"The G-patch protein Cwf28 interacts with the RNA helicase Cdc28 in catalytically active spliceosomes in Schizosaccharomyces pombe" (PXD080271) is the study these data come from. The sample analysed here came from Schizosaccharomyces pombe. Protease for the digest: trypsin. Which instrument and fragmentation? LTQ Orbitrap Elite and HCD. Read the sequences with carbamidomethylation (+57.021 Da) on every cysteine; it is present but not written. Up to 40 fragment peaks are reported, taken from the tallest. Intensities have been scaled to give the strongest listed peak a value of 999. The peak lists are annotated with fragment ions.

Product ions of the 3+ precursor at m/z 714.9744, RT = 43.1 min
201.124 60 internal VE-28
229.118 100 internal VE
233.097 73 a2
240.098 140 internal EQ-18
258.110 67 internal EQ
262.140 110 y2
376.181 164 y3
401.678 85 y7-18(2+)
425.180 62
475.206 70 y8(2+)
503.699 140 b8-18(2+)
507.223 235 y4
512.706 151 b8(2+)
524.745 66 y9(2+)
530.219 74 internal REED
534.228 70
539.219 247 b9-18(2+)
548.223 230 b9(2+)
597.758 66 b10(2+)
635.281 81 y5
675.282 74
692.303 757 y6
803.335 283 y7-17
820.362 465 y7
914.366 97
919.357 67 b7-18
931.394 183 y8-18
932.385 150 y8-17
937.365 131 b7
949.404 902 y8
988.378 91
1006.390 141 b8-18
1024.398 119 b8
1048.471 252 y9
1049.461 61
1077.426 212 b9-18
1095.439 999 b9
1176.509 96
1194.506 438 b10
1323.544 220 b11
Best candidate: EMFREEDSAVEQGQMNDK (0.99)
PTMs: none | Chemical formula: C86H135N25O35S2 | Precursor mass error: +0.9 ppm | From protein: Uncharacterized J domain-containing protein C4H3.01 (SPAC4H3.01, Q10209) | Organism: Schizosaccharomyces pombe | Residues whose order the peaks leave open: E1-D7, D17-K18